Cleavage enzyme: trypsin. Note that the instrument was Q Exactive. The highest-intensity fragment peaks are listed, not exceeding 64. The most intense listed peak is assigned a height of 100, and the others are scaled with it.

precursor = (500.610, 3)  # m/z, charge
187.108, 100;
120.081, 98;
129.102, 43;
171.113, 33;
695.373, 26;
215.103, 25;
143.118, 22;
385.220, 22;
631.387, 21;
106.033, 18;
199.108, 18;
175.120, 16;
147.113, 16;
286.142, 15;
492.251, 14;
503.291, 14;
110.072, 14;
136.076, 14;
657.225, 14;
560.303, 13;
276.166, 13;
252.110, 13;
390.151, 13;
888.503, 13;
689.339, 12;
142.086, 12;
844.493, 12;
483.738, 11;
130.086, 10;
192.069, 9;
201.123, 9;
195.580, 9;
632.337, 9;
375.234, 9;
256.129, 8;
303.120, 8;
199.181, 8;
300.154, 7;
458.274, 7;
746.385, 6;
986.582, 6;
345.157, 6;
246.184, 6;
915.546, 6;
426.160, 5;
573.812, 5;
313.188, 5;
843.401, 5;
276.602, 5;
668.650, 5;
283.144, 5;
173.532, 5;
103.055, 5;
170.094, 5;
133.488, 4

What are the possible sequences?
DVAVEAANVSQIRK
Reliability: 0.99
Alternative assignments: none in contention

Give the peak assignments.
147.113: y1
631.387: y5
844.493: y7
915.546: y8
458.274: y8²⁺
986.582: y9
215.103: b2
286.142: b3
129.102: y1-H2O
130.086: y1-NH3
187.108: a2
300.154: int(AVE)

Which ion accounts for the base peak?
The signal at m/z 187.108 corresponds to a2, namely the first 2 residues (DV), charge 1+, minus CO.

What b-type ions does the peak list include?
b2 and b3.